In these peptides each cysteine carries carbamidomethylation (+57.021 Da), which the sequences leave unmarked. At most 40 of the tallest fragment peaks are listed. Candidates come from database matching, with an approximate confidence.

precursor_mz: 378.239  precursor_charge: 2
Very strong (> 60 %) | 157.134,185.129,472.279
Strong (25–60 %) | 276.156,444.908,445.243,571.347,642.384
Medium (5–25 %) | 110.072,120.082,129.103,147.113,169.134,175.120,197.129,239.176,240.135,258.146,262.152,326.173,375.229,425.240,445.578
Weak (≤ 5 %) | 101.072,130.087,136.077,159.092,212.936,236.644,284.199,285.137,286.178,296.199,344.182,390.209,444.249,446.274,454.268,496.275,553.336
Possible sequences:
- LAVPVEK: probable, 90%
PTMs: none | Theoretical neutral mass: 754.4589 Da | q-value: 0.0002 | Cleavage: one end was not made by the enzyme | Order not fixed by the main ion series: none
Ion assignments: 129.103 (y1-H2O), 130.087 (y1-NH3), 147.113 (y1), 157.134 (a2), 169.134 (internal-VP-CO), 185.129 (b2), 197.129 (internal-VP), 236.644 (y4^2), 258.146 (y2-H2O), 276.156 (y2), 284.199 (b3), 286.178 (y5^2), 296.199 (internal-VPV), 326.173 (internal-PVE), 375.229 (y3), 425.240 (internal-VPVE), 454.268 (y4-H2O), 472.279 (y4), 553.336 (y5-H2O), 571.347 (y5), 642.384 (y6)

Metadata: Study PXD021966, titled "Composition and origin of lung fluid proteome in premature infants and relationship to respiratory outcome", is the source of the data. The specimen is from Homo sapiens. Sample conditions: material: blood plasma; clinical group: intubated premature infant with lung injury. Digestion of the proteins employed trypsin. Setup: Q Exactive, HCD.